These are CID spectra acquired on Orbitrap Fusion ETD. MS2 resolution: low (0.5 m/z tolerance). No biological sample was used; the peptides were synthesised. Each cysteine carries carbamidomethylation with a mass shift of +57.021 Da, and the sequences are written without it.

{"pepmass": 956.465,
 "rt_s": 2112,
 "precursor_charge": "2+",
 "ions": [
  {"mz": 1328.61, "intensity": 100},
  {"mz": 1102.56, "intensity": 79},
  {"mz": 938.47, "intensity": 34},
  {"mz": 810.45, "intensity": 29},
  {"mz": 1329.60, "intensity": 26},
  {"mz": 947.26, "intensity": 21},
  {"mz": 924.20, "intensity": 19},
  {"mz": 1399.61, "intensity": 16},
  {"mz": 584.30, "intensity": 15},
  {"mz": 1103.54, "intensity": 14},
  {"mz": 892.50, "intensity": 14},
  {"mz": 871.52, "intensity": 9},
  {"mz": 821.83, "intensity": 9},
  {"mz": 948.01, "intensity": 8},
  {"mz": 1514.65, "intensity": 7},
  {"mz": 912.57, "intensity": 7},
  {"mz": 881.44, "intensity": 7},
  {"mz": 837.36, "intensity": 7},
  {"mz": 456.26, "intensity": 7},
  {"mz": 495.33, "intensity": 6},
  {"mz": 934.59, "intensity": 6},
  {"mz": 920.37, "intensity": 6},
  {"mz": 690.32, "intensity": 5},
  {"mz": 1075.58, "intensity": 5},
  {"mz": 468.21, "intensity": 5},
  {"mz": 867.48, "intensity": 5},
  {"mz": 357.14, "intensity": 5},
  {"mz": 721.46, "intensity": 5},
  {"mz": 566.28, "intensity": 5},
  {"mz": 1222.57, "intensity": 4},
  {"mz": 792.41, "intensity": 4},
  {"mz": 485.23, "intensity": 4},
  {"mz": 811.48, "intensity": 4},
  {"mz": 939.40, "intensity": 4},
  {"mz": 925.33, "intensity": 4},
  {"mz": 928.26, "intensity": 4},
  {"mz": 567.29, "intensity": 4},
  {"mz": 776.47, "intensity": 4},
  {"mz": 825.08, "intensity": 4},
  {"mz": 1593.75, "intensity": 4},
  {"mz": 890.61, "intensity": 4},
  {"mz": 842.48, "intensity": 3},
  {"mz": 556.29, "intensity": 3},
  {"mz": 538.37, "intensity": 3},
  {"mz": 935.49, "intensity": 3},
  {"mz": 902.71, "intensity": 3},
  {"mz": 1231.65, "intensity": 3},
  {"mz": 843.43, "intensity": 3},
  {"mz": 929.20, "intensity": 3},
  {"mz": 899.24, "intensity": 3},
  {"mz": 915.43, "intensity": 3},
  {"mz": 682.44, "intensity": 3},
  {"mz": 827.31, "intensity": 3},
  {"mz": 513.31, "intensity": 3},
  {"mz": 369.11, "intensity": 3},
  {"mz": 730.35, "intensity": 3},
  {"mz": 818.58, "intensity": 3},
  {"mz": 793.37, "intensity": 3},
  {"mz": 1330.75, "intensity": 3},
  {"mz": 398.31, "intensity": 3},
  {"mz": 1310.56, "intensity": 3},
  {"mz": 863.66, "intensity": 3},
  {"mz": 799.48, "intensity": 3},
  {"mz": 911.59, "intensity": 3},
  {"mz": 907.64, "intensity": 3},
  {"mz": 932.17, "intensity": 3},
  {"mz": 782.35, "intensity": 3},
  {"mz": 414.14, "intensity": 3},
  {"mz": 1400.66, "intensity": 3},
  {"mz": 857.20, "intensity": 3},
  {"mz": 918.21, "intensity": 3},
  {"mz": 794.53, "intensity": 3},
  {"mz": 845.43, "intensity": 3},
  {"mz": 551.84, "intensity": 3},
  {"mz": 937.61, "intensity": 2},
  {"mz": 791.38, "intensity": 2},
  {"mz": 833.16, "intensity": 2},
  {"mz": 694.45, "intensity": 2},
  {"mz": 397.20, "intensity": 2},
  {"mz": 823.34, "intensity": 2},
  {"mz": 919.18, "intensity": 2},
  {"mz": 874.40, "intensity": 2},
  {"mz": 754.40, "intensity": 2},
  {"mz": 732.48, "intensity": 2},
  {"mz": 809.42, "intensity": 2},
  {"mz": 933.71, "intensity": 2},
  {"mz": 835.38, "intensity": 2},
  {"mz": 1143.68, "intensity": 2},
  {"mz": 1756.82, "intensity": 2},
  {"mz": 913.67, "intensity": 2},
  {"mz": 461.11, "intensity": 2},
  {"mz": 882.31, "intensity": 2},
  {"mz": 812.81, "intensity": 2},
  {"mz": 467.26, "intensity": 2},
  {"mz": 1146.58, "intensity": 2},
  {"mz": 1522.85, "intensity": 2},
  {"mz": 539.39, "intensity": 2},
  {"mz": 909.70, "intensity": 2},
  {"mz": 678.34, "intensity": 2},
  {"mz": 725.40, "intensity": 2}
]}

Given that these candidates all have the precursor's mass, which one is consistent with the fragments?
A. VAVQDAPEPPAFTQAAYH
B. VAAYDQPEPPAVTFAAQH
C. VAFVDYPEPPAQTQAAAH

Answer: A (VAVQDAPEPPAFTQAAYH). Ion matches (b and y): 21 for A, 5 for B and 4 for C.

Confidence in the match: 0.99
Identified fragments:
1328.61,y12
1102.56,y10
810.45,b8
1329.60,y12 13C
947.26,p-H2O^2
1399.61,y13
584.30,b6
1103.54,y10 13C
871.52,y16^2
821.83,y15^2
1514.65,y14
837.36,y7
495.33,b5-H2O
690.32,y6
1075.58,b11
566.28,b6-H2O
1222.57,b12
792.41,b8-H2O
485.23,a5
811.48,b8 13C
1593.75,b16
556.29,a6
1231.65,y11
513.31,b5
398.31,b4
1310.56,y12-H2O
782.35,a8
1400.66,y13 13C
1756.82,b17
461.11,y4
1522.85,b15